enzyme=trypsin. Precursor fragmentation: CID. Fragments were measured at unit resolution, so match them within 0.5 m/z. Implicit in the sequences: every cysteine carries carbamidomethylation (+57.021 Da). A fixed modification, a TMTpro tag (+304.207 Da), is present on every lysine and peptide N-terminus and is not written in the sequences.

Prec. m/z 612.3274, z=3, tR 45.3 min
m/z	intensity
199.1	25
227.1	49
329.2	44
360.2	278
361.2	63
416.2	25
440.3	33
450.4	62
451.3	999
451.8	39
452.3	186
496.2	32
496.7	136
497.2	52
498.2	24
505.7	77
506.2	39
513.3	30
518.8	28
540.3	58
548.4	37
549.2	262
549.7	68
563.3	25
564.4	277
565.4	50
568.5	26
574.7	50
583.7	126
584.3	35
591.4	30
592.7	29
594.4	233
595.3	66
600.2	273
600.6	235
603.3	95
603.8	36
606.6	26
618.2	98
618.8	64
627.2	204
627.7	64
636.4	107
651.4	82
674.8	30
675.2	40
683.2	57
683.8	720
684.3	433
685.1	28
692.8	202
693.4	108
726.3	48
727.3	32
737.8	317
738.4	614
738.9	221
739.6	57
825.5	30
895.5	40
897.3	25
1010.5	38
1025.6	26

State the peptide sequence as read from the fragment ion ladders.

The precursor has m/z 612.3274 and charge 3+, which gives a neutral mass of 1833.960 Da.

y ladder, starting at 19.018 for water plus a proton, read from the C-terminus:
y1 451.3: +432.3 = K(+304.21)
y2 564.4: +113.1 = L/I
y3 651.4: +87.0 = S
y4 738.4: +87.0 = S
y5 825.5: +87.1 = S
y7 1025.6: +200.1 = possibly A + E, or L/I + S, or T + V
The whole peptide (MH+) lies 809.4 above the last y ion, matching an unassigned stretch

b ladder from the N-terminus, baseline proton = 1.007:
b ion 897.3: +896.3 = possibly C(+57.02) + K(+304.21), after taking off the terminal +304.21
b ion 1010.5: +113.2 = L/I

Joining the ladders at b 897.3 and y 1025.6: 86.9 = S

What the steps support is [809.4 Da]SLSSSLK; they leave the rest open. Any L could be I.

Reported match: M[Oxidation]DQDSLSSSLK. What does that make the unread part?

Gap 809.4 -> [TMTpro]-M[Oxidation]DQD (809.355)
Calculated mass 1833.964 Da; observed 1833.960 Da.

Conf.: secure
Fragment assignments: 451.3 -> y1 | 496.7 -> b6-H2O++ | 513.3 -> y7++ | 549.2 -> b7++ or b2-H2O | 564.4 -> y2 | 565.4 -> y2 iso1 | 583.7 -> b8-H2O++ | 627.2 -> b9-H2O++ | 636.4 -> b9++ | 651.4 -> y3 | 692.8 -> b10++ or y10++ | 738.4 -> y4 | 825.5 -> y5 | 897.3 -> b5 | 1010.5 -> b6 | 1025.6 -> y7